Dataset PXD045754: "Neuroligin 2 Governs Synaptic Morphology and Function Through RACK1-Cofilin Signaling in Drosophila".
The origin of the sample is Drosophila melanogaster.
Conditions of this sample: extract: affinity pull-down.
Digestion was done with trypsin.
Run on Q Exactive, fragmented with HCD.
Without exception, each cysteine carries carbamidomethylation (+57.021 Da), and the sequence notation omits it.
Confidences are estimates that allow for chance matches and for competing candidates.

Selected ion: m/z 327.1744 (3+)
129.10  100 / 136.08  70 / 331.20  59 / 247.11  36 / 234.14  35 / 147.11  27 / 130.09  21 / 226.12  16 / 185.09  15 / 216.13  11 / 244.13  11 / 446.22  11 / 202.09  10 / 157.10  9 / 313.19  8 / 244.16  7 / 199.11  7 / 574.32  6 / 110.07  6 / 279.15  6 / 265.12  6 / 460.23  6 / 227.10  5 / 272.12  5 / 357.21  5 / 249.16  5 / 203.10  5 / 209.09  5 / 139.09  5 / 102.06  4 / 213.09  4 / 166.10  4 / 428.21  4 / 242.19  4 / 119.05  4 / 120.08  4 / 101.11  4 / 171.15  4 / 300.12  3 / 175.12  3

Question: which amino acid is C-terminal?
The residue is lysine (K).

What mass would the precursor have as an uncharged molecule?
Applying (m/z − 1.00728) × 3 yields 978.501 Da.

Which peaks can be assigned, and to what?
imm. K 101.11
a1 102.06
y1-H2O 129.10
y1-NH3 130.09
imm. Y 136.08
y1 147.11
y3-H2O++ 157.10
y3++ 166.10
internal-PS 185.09
internal-DP 213.09
y2-H2O 216.13
y2 234.14
internal-IK 242.19
internal-KD 244.13
a2 265.12
y5-NH3++ 279.15
internal-DPS 300.12
y3-H2O 313.19
y3 331.20
internal-IKD 357.21
y4-H2O 428.21
y4 446.22
y5 574.32

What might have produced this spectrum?
EYIKDPSK
Confidence in the match: 0.99

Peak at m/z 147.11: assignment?
The ion observed at m/z 147.11 is y1. It represents the last residue (K), charge 1+.

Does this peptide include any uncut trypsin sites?
The chain stayed uncut after K4, which makes 1.

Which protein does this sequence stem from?
Large ribosomal subunit protein uL10 (RpLP0, P19889), residues 267 to 274.